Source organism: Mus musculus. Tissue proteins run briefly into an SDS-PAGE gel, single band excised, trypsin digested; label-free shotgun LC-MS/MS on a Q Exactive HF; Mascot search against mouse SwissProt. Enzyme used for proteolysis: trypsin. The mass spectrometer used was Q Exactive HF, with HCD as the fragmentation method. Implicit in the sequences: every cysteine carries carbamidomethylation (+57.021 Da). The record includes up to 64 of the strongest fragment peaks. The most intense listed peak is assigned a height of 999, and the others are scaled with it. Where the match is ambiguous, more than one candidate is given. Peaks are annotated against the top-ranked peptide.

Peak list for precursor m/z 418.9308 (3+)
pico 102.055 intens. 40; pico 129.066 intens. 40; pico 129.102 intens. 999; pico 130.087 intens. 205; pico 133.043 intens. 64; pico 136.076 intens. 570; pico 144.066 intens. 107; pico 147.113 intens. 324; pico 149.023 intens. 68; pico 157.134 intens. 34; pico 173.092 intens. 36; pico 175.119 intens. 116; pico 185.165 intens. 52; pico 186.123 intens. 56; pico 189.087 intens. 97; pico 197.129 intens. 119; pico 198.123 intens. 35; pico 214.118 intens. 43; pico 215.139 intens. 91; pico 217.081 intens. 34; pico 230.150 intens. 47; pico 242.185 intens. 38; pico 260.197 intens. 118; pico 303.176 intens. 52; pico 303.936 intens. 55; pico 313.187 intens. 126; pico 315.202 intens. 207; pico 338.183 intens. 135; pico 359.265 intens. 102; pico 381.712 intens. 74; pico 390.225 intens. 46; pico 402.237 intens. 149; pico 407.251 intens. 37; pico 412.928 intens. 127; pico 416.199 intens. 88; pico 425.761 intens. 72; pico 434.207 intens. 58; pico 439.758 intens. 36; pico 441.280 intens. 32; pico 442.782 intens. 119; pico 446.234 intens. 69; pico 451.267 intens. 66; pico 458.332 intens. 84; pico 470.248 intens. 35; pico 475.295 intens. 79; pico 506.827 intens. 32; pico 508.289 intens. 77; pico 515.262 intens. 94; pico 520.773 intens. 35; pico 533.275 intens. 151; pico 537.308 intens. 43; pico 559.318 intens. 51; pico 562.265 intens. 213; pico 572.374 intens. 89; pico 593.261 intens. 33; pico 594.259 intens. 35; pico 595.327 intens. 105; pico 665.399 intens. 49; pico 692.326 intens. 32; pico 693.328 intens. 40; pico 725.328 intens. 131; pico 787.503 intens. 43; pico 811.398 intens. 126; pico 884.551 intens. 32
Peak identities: 147.113 = y1, 260.197 = y2, 359.265 = y3, 458.332 = y4, 572.374 = y5, 787.503 = y7, 884.551 = y8, 442.782 = y8(2+), 506.827 = y9(2+), 129.102 = y1-H2O, 130.087 = y1-NH3, 242.185 = y2-H2O, 537.308 = b5-H2O, 665.399 = b6-H2O, 390.225 = b7-H2O(2+), 439.758 = b8-H2O(2+), 102.055 = a1, 215.139 = a2, 412.928 = prec-H2O(3+), 313.187 = int(KPS), 441.280 = int(KPSK)
Peptide call: EIKPSKNVVIK [99%]
Chemical formula: C57H103N15O16; Theoretical neutral mass: 1253.7707 Da; Bond coverage: 8 of 10; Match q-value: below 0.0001; Precursor neutral mass: 1253.771 Da; Order not shown by the fragments: E1-I2, S5-K6
Probably mixed in: KSMSVYCSPAK [z=3] - 315.202 = y3, 402.237 = y4, 434.207 = b4, 533.275 = b5, 562.265 = y5, 725.328 = y6